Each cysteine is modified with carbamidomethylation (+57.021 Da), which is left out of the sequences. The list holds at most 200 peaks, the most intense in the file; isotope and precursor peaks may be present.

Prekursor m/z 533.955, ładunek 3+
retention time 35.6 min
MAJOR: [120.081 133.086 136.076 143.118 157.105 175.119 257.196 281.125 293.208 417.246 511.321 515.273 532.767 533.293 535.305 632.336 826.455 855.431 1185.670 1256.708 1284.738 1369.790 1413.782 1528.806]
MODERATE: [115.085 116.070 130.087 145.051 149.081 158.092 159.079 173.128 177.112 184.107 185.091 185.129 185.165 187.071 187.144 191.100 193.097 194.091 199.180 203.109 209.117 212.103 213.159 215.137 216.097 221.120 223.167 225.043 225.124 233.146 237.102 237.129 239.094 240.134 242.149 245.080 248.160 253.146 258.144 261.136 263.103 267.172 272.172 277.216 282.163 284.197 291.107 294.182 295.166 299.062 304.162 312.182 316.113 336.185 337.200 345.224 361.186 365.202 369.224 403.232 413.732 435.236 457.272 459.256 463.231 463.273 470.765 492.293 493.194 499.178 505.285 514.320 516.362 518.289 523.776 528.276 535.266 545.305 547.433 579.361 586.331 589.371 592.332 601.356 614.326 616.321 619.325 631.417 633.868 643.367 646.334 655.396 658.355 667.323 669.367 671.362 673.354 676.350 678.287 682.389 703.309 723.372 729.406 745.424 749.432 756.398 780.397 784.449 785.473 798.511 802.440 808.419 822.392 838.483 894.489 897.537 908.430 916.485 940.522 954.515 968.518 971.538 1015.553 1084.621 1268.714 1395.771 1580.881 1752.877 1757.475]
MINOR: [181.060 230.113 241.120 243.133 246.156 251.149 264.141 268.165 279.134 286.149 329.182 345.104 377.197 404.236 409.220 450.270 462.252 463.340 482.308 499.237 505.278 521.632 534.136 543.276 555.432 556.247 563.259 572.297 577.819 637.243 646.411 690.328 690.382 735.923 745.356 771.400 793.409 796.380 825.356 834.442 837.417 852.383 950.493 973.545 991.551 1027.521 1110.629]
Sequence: ADEIRVNGLSQIER
Est. probability: 99%
Mods: none; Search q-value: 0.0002; From protein: ATP synthase subunit b, chloroplastic (atpF, Q6YXK2); Neutral mass: 1598.843 Da; Residues whose order the peaks leave open: none
What each peak is: 158.09 is y1-NH3 | 159.08 is a2 | 175.12 is y1 | 187.07 is b2 | 240.13 is internal GLS-H2O | 258.14 is internal GLS | 286.15 is y2-H2O | 304.16 is y2 | 316.11 is b3 | 329.18 is internal LSQ | 417.25 is y3 | 528.28 is b10^2 | 545.31 is y4 | 577.82 is y10-NH3^2 | 586.33 is y10^2 | 614.33 is y5-H2O | 632.34 is y5 | 633.87 is y11-H2O^2 | 745.42 is y6 | 756.40 is y13-NH3^2 | 780.40 is b7-H2O | 802.44 is y7 | 837.42 is b8-H2O | 855.43 is b8 | 916.49 is y8 | 940.52 is a9 | 968.52 is b9 | 1015.55 is y9 | 1284.74 is y11 | 1395.77 is y12-H2O | 1413.78 is y12 | 1528.81 is y13

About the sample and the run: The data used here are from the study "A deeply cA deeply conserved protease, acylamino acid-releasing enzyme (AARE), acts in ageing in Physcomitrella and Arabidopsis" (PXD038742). Protonema extracts; anti-GFP (GFP-Trap) immunoprecipitation of Citrine-tagged AARE; SDS-PAGE band excision or on-bead trypsin digestion, C18 StageTips; nanoLC-MS/MS on Orbitrap Q Exactive Plus; Mascot and MaxQuant label-free quantification. The sample: organism: Physcomitrella patens. Digestion enzyme: trypsin.